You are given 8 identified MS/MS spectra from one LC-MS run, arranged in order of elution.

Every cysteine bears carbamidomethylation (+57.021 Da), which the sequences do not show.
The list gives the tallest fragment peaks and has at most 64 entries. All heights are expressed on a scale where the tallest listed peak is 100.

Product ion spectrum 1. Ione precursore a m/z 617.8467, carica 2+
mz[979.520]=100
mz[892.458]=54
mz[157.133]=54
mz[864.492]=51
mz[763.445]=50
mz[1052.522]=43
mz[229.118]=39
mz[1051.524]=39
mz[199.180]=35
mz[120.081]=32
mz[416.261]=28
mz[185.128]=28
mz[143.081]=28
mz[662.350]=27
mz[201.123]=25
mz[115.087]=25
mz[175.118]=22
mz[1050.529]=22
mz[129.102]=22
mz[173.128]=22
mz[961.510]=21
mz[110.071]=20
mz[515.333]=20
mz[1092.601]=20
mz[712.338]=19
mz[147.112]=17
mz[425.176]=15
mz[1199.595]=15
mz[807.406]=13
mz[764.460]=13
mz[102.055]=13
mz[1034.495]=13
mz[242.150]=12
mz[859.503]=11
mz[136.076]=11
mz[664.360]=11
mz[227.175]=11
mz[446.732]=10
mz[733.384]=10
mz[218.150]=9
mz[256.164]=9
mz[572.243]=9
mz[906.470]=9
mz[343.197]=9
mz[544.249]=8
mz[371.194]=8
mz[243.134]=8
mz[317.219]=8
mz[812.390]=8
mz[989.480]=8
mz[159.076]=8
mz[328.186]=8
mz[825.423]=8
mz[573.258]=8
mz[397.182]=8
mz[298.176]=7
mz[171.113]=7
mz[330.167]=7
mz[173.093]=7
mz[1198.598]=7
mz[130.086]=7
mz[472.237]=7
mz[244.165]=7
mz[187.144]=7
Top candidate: AAIDTFTVGLAR
Probability correct: 0.99
PTMs: none | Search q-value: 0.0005
Ions assigned:
m/z 979.520: y9+
m/z 864.492: y8+
m/z 763.445: y7+
m/z 120.081: immonium F
m/z 416.261: y4+
m/z 143.081: b2+
m/z 115.087: a2+
m/z 175.118: y1+
m/z 961.510: y9-H2O+
m/z 515.333: y5+
m/z 1092.601: y10+
m/z 256.164: b3+
m/z 371.194: b4+
m/z 330.167: int. IDT
m/z 472.237: b5+
Probable second peptide in the scan: ALGTPMFADAIK/2 at m/z 617.83, with y1+ 147.112, b2+ 185.128, b3+ 242.150, b4+ 343.197, y8+ 892.458, y10+ 1050.529

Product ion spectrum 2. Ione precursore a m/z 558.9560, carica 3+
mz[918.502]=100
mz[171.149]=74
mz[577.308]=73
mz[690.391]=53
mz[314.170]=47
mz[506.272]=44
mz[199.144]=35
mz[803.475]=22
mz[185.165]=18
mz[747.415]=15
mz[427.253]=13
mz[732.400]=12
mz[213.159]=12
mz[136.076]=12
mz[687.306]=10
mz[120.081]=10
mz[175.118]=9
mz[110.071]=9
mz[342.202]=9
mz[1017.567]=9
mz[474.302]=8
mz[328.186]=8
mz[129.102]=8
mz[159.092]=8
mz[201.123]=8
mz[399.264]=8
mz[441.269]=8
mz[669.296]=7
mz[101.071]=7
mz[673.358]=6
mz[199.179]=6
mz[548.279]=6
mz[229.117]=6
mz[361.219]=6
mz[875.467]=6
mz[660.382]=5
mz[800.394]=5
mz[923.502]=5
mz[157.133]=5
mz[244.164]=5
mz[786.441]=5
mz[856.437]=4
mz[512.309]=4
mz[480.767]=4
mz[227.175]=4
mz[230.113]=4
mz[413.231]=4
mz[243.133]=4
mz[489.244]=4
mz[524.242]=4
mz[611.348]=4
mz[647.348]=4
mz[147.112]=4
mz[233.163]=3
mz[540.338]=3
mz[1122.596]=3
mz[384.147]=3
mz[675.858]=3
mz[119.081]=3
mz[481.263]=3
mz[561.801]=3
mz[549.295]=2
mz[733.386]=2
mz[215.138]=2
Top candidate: HVEASYLQSWLVSR
Probability correct: 0.90
PTMs: none | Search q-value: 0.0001
Ions assigned:
m/z 747.415: y6+
m/z 136.076: immonium Y
m/z 687.306: b6+
m/z 175.118: y1+
m/z 110.071: immonium H
m/z 474.302: y4+
m/z 159.092: immonium W
m/z 669.296: b6-H2O+
m/z 101.071: immonium Q
m/z 361.219: y3+
m/z 875.467: y7+
m/z 660.382: y5+
m/z 800.394: b7+
m/z 524.242: b5+

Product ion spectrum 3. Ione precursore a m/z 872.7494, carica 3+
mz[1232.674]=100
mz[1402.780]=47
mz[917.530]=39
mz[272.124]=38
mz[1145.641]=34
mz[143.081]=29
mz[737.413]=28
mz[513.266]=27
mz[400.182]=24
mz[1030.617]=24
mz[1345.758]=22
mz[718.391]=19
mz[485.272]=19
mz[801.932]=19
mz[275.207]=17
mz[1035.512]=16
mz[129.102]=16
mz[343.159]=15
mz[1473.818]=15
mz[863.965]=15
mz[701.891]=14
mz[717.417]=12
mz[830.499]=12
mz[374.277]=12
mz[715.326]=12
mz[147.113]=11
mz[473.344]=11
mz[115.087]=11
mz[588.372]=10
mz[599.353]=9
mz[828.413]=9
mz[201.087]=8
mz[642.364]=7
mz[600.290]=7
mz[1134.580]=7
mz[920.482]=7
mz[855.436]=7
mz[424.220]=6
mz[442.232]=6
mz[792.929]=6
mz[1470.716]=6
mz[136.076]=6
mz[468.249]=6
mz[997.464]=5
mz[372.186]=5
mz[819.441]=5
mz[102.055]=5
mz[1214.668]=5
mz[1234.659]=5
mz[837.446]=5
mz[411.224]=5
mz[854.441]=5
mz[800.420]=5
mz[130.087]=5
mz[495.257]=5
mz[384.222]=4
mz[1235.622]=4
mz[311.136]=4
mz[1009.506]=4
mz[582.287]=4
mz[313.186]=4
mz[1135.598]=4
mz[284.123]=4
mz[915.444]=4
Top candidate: INKDFTYDPDATTVDTTPVEAFR
Probability correct: 0.90
PTMs: none | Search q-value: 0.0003 | Protein's organism: Rhizobium johnstonii
Ions assigned:
m/z 718.391: y6+
m/z 1035.512: y9+
m/z 1134.580: y10+
m/z 920.482: y8+
m/z 136.076: immonium Y
m/z 997.464: b8+
m/z 819.441: y7+
m/z 102.055: immonium E
m/z 1235.622: y11+

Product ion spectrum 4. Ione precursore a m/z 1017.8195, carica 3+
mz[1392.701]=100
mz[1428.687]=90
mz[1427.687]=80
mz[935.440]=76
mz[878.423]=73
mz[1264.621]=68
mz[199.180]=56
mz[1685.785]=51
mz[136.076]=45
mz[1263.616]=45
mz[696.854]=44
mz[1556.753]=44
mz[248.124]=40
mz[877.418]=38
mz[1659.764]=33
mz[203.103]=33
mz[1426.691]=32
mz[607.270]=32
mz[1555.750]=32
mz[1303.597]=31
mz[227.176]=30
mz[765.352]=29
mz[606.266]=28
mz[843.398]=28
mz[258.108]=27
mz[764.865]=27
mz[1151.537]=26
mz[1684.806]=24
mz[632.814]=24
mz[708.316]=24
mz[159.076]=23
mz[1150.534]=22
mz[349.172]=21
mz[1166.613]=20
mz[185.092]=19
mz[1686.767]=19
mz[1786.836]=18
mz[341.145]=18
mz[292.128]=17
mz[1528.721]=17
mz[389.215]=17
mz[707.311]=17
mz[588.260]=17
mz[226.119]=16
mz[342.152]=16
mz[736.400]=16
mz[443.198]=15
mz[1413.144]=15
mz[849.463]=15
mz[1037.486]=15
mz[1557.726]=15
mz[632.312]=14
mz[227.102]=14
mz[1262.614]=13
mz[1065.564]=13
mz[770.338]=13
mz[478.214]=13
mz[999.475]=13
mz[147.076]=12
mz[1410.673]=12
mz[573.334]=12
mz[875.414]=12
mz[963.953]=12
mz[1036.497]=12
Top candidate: LIYDCNRPPSSPGAMPETSEIYAIAGNK
Probability correct: 0.90
PTMs: only the fixed ones | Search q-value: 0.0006
Ions assigned:
m/z 1392.701: y13+
m/z 935.440: b7+
m/z 199.180: a2+
m/z 136.076: immonium Y
m/z 696.854: y13++
m/z 1659.764: b15+
m/z 1303.597: b11+
m/z 227.176: b2+
m/z 764.865: b14++
m/z 1166.613: y11+
m/z 1528.721: b14+
m/z 389.215: y4+
m/z 226.119: int. PGA
m/z 736.400: y7+
m/z 1413.144: y26++
m/z 1065.564: y10+
m/z 573.334: y6+

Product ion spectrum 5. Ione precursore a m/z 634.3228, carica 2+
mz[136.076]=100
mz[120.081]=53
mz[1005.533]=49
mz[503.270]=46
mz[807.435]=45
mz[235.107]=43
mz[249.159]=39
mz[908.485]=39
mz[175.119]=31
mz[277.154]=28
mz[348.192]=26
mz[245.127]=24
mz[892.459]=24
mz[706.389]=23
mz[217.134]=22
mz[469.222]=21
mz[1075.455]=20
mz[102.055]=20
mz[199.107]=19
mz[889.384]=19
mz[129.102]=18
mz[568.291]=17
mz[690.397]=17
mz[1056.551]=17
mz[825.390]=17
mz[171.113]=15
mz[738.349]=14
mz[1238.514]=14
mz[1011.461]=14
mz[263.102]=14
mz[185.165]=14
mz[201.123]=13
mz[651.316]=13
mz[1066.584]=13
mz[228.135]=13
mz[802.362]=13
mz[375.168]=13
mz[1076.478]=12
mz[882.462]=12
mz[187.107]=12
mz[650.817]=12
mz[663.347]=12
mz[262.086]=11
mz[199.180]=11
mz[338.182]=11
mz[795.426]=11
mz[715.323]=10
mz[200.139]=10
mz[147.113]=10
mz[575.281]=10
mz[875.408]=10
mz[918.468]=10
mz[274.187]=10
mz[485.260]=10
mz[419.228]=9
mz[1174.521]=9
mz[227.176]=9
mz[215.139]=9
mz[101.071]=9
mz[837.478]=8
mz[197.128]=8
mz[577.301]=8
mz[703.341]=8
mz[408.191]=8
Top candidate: DFPTTGFVEVR
Probability correct: 0.99
PTMs: none | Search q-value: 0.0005
Ions assigned:
m/z 120.081: immonium F
m/z 1005.533: y9+
m/z 503.270: y9++
m/z 807.435: y7+
m/z 235.107: a2+
m/z 908.485: y8+
m/z 175.119: y1+
m/z 706.389: y6+
m/z 102.055: immonium E
m/z 568.291: y10-NH3++
m/z 263.102: b2+
m/z 274.187: y2+
Probable second peptide in the scan: LYAAPFYGESSM(+15.99)VMYR/3 at m/z 634.29, with b2+ 277.154, y2+ 338.182, b3+ 348.192, b4+ 419.228, y3+ 469.222, b6+ 663.347, y5+ 715.323, y6+ 802.362, y7+ 889.384, y9+ 1075.455, y10+ 1238.514

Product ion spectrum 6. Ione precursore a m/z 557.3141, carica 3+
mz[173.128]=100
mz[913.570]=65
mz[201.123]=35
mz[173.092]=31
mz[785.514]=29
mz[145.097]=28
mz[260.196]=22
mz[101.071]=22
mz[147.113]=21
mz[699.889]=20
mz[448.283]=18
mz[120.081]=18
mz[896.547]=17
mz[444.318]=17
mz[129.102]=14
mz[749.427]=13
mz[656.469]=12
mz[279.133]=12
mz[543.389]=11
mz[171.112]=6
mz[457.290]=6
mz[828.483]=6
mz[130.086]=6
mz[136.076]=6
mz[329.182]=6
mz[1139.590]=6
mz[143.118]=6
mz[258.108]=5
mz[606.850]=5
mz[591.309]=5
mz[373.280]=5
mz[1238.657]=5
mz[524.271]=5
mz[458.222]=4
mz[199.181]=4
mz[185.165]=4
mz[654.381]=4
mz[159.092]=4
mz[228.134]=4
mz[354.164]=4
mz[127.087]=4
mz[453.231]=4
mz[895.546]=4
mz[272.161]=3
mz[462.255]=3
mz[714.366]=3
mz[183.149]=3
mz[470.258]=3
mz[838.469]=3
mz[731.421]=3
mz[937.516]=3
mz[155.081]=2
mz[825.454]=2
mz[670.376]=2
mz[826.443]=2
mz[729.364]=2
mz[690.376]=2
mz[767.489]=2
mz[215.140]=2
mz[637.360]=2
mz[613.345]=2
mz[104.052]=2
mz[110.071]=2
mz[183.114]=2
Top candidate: TAVWDRLPGLVSDLK
Probability correct: 0.99
PTMs: none | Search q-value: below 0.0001
Ions assigned:
m/z 173.092: b2+
m/z 145.097: a2+
m/z 260.196: y2+
m/z 147.113: y1+
m/z 699.889: y12++
m/z 129.102: y1-H2O+
m/z 749.427: y13++
m/z 828.483: y8+
m/z 130.086: y1-NH3+
m/z 606.850: y11++
m/z 159.092: immonium W
m/z 272.161: b3+
m/z 462.255: y4+
m/z 470.258: b8++
m/z 731.421: y7+
m/z 155.081: b2-H2O+
m/z 729.364: b6+
Probable second peptide in the scan: TVQELVALLK/2 at m/z 557.35, with b2+ 201.123, b3+ 329.182, y3+ 373.280, y4+ 444.318, b4+ 458.222, y5+ 543.389, y6+ 656.469, b6+ 670.376, y7+ 785.514, y8+ 913.570

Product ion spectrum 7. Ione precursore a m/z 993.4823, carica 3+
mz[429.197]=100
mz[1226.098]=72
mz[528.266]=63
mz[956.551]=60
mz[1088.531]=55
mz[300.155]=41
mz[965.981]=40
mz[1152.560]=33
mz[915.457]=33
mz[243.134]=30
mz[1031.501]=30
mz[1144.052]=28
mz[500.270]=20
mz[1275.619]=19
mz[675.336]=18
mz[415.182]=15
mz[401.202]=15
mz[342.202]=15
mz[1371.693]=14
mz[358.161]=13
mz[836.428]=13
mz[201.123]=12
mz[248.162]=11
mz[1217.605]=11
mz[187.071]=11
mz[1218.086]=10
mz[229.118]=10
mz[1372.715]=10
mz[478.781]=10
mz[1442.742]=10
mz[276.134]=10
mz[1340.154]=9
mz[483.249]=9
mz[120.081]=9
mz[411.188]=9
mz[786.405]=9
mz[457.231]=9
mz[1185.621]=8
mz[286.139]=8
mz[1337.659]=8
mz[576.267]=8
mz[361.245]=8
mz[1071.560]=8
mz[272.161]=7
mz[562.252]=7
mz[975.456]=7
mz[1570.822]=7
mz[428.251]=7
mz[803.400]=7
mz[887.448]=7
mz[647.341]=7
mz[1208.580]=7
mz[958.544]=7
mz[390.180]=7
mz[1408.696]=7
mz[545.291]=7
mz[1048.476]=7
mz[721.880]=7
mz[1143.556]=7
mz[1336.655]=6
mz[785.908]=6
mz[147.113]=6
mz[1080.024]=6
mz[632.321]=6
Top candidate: ADIEVFQNMTGTTGAAWNDPVRGGELTK
Probability correct: 0.99
PTMs: none | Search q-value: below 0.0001
Ions assigned:
m/z 429.197: b4+
m/z 1226.098: y23++
m/z 528.266: b5+
m/z 956.551: y9+
m/z 1088.531: y21++
m/z 300.155: b3+
m/z 965.981: y19++
m/z 1152.560: y22++
m/z 915.457: y18++
m/z 243.134: int. IE
m/z 1031.501: y20++
m/z 1144.052: y22-NH3++
m/z 500.270: a5+
m/z 1275.619: y24++
m/z 675.336: b6+
m/z 401.202: a4+
m/z 342.202: int. IEV
m/z 1371.693: y12+
m/z 358.161: int. DIE
m/z 836.428: y16++
m/z 201.123: int. DI-CO
m/z 248.162: y2+
m/z 187.071: b2+
m/z 229.118: int. DI
m/z 478.781: y9++
m/z 1442.742: y13+
m/z 276.134: int. FQ
m/z 1340.154: y25++
m/z 120.081: immonium F
m/z 411.188: b4-H2O+
m/z 786.405: y15++ isotope
m/z 457.231: int. DIEV
m/z 1185.621: y11+
m/z 361.245: y3+
m/z 272.161: a3+
m/z 1570.822: y15+
m/z 803.400: b7+
m/z 647.341: a6+
m/z 390.180: int. FQN
m/z 1048.476: b9+
m/z 721.880: y13++
m/z 1143.556: y22-H2O++
m/z 785.908: y15++
m/z 147.113: y1+
m/z 1080.024: y21-NH3++

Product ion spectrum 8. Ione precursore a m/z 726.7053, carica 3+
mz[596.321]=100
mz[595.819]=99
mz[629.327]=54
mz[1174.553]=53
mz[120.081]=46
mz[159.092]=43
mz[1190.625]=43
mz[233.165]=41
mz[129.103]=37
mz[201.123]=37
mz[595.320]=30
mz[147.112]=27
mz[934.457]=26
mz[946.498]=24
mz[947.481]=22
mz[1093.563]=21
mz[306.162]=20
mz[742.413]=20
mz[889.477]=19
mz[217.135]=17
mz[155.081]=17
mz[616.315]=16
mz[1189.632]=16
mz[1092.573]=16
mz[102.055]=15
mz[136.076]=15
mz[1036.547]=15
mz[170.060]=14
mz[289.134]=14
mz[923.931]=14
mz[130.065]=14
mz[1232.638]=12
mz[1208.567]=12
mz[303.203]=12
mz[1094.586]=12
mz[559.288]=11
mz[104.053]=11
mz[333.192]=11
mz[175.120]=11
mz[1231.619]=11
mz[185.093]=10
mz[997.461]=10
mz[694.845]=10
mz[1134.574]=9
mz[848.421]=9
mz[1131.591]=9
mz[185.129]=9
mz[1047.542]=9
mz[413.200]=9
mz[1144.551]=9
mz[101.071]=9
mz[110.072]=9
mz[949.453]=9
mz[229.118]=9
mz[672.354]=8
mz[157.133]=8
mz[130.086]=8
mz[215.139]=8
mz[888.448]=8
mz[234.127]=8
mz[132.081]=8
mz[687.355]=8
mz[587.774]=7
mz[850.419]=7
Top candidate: FQKIDVSEPSIDDAIEIMK
Probability correct: 0.90
PTMs: none | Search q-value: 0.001
Ions assigned:
m/z 120.081: immonium F
m/z 129.103: y1-H2O+
m/z 147.112: y1+
m/z 934.457: y8+
m/z 947.481: b8+
m/z 616.315: y11++
m/z 102.055: immonium E
m/z 104.053: immonium M
m/z 1231.619: y11+
m/z 1134.574: y10+
m/z 1047.542: y9+
m/z 101.071: immonium Q
m/z 130.086: y1-NH3+

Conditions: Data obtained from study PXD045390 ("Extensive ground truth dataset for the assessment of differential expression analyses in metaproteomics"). Protein cleavage by trypsin. MS/MS on Orbitrap Exploris 480, fragmentation by HCD.